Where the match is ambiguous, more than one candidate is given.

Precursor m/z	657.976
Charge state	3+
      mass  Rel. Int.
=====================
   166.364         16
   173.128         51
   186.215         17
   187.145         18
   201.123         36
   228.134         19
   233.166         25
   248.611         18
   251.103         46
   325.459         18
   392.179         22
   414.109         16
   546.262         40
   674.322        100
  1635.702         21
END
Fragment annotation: 546.262 is y4, 674.322 is y5 +Q, 392.179 is b3 +DYL, 251.103 is a2
Peptide call: DYLLM(+15.99)EQEFIQNQER 0.60
Precursor neutral mass: 1970.906 Da

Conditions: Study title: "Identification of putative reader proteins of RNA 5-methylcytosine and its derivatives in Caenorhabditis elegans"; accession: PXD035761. Origin (species): Caenorhabditis elegans. The sample: material: whole worm lysate, RNA bait pulldown; time: gravid adult; medium: NGM plates with E. coli HB101. The proteins underwent trypsin digestion. Data were collected on Q Exactive. These are deconvoluted peaks, so an ion of higher charge, the precursor included, can appear at its 1+ m/z.